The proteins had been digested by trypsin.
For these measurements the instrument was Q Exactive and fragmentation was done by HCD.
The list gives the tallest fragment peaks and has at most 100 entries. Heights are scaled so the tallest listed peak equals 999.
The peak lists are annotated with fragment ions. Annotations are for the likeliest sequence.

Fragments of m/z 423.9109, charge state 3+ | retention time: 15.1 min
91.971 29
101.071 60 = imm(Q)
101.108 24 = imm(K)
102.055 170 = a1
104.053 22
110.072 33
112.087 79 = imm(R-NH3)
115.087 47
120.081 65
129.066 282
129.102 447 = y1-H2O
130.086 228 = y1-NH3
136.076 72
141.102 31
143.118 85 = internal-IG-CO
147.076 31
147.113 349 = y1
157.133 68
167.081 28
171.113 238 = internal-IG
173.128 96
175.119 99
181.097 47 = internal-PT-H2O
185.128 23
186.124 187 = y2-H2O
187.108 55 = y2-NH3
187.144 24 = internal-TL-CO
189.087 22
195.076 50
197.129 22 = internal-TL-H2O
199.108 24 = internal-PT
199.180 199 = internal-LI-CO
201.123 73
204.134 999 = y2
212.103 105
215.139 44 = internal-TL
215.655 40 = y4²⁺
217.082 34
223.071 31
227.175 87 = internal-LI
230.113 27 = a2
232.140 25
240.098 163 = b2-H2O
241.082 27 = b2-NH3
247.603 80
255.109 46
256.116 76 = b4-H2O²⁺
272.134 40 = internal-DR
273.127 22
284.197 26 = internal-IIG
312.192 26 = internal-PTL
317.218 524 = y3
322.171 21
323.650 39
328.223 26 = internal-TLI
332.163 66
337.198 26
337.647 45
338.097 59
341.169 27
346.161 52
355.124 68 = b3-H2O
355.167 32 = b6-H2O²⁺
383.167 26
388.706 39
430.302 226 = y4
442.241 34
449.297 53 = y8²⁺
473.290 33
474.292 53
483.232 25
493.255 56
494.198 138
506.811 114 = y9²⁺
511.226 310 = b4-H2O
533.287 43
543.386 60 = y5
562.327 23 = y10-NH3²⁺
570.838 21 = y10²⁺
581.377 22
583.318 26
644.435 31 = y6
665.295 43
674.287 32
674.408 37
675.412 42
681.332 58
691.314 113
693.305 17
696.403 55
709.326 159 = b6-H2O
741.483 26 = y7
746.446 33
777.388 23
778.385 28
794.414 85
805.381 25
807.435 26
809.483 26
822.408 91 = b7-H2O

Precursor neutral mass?
With 1.00728 as the proton mass, (m/z − 1.00728) × 3 = 1268.711 Da.

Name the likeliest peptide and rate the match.
1. EQDRPTLIIGK 99%

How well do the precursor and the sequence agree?
Calculated m/z: 423.9102; error: +1.6 ppm.